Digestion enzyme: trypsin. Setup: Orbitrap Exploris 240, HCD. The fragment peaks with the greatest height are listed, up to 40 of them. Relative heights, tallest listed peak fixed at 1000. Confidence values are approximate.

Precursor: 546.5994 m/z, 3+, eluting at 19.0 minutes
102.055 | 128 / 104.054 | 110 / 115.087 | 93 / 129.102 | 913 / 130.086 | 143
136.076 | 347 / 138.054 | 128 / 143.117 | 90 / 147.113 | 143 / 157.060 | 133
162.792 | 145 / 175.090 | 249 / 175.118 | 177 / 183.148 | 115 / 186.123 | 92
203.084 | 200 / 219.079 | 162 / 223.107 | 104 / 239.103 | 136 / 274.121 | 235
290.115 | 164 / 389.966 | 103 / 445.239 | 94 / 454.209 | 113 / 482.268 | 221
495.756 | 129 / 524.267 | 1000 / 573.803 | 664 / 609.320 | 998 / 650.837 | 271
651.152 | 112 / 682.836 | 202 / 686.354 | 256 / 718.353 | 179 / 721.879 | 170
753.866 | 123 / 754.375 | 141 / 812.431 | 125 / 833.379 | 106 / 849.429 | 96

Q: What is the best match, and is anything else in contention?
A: {"MAAM(ox)AVGGAGGSRVSSGR": 0.99}

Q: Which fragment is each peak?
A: 104.054 imm(M), 175.090 a2, 175.118 y1, 203.084 b2, 219.079 int AM(ox), 274.121 b3, 290.115 int AAM(ox), 495.756 y11^2, 524.267 y12^2, 573.803 y13^2, 609.320 y14^2, 650.837 y15-CH4SO^2, 682.836 y15^2, 686.354 y16-CH4SO^2, 718.353 y16^2, 721.879 y17-CH4SO^2, 753.866 y17^2, 754.375 y17^2 M+1

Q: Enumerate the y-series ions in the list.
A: y1, y11, y12, y13, y14, y15, y16 and y17.

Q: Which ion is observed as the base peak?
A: That's y12^2 at m/z 524.267, in other words the last 12 residues (GGAGGSRVSSGR), charge 2+.